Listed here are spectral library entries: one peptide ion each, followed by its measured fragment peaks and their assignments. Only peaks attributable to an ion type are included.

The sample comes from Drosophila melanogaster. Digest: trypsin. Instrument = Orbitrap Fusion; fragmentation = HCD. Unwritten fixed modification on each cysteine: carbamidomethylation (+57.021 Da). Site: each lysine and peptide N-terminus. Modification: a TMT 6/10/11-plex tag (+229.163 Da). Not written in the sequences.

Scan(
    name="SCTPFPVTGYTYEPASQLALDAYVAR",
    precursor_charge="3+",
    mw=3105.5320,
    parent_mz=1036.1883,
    data=[
    (136.08,503,"imm Y"),
    (141.10,105,"internal-PA-CO"),
    (169.10,128,"internal-PA"),
    (169.13,137,"internal-PV-CO"),
    (175.12,164,"y1"),
    (197.13,84,"internal-PV"),
    (216.10,60,"internal-SQ"),
    (230.17,62,"intact tag"),
    (237.12,136,"internal-YT-CO"),
    (246.16,65,"y2"),
    (256.13,56,"internal-PAS"),
    (265.12,96,"internal-YT"),
    (280.17,113,"internal-PVT-H2O"),
    (298.18,85,"internal-PVT"),
    (304.13,64,"internal-TGY-H2O"),
    (322.14,69,"internal-TGY"),
    (345.22,63,"y3"),
    (384.19,88,"internal-PASQ"),
    (477.23,85,"b2"),
    (550.29,104,"a3"),
    (578.28,346,"b3"),
    (579.32,415,"y5"),
    (694.35,131,"y6"),
    (794.41,292,"a5"),
    (807.43,121,"y7"),
    (822.40,1000,"b5"),
    (878.47,235,"y8"),
    (990.53,115,"a7"),
    (991.55,154,"y9"),
    (1018.52,258,"b7"),
    (1119.56,87,"b8"),
    (1176.59,119,"b9"),
    (1206.65,119,"y11"),
    (1277.68,64,"y12"),
    (1374.74,579,"y13"),
    (1503.78,83,"y14"),
    (1666.84,59,"y15")
]
)
P(correct): 99%

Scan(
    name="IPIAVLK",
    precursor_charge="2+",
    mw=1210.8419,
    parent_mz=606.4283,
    data=[
    (183.15,104,"internal-PI-CO"),
    (211.14,109,"internal-PI"),
    (230.17,1000,"intact tag"),
    (282.18,117,"internal-PIA"),
    (315.26,336,"a1"),
    (343.25,444,"b1"),
    (376.28,234,"y1"),
    (381.25,75,"internal-PIAV"),
    (489.36,159,"y2"),
    (553.39,28,"b3"),
    (588.43,111,"y3"),
    (624.43,34,"b4"),
    (659.46,130,"y4"),
    (723.50,26,"b5"),
    (772.55,87,"y5"),
    (869.60,472,"y6")
]
)
P(correct): 99%